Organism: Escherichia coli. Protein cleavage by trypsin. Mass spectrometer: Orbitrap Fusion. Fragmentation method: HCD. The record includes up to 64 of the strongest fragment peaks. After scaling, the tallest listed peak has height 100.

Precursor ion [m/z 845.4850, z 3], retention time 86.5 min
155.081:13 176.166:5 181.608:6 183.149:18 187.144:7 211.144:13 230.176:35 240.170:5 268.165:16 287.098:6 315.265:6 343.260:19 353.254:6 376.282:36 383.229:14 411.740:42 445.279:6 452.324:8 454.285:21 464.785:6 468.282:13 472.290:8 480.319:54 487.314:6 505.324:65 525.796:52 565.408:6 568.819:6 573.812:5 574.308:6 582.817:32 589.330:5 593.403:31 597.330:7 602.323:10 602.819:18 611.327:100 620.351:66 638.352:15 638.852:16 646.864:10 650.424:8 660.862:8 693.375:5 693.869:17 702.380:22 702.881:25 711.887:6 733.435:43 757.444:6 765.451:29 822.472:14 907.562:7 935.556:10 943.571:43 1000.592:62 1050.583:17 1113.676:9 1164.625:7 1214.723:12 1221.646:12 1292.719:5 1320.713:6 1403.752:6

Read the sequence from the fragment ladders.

The neutral mass of the precursor (m/z 845.4850, 3+) is 2533.433 Da.

Stepping through the y ions from the C-terminus, beginning from water plus a proton (19.018):
y1 376.282: +357.264 = K(+229.16)
y2 505.324: +129.042 = E
y3 620.351: +115.027 = D
y4 733.435: +113.084 = L/I
y6 943.571: +210.136 = maybe L/I + P; order not shown
y7 1000.592: +57.021 = G
y8 1113.676: +113.084 = L/I
y9 1214.723: +101.047 = T
Between the last y ion and the whole peptide (MH+): 1319.72 = a gap, not read here

b fragments, read from the N-terminus, starting with one proton (1.007):
b1 343.260: +342.253 = L/I with the terminal +229.16
b2 480.319: +137.059 = H
b3 593.403: +113.084 = L/I
b4 650.424: +57.021 = G
b5 765.451: +115.027 = D
b6 822.472: +57.021 = G
b7 935.556: +113.084 = L/I
b8 1050.583: +115.027 = D
b9 1164.625: +114.042 = N
b10 1221.646: +57.021 = G
b11 1320.713: +99.067 = V

Sequence with mass gaps: (tmt)-LHLGDGLDNGVTLG[gap 210.136]LDEK(tmt). I and L are not distinguished.

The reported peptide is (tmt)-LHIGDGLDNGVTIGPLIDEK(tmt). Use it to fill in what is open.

The gap of 210.136 is PL, calculated 210.137.
The peptide's calculated mass is 2533.416 Da.

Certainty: near certain, 99%
Matched peaks:
376.282 → y1+
505.324 → y2+
620.351 → y3+
733.435 → y4+
943.571 → y6+
472.290 → y6++
1000.592 → y7+
1113.676 → y8+
1214.723 → y9+
343.260 → b1+
480.319 → b2+
593.403 → b3+
650.424 → b4+
765.451 → b5+
383.229 → b5++
822.472 → b6+
411.740 → b6++
935.556 → b7+
468.282 → b7++
1050.583 → b8+
525.796 → b8++
1164.625 → b9+
582.817 → b9++
1221.646 → b10+
611.327 → b10++
1320.713 → b11+
660.862 → b11++
487.314 → y2-H2O+
573.812 → b9-H2O++
574.308 → b9-NH3++
602.323 → b10-H2O++
602.819 → b10-NH3++
1403.752 → b12-H2O+
702.380 → b12-H2O++
702.881 → b12-NH3++
315.265 → a1+
452.324 → a2+
565.408 → a3+
907.562 → a7+
1292.719 → a11+
155.081 → internal GP
183.149 → internal PL-CO
211.144 → internal PL
268.165 → internal IGP
287.098 → internal DNG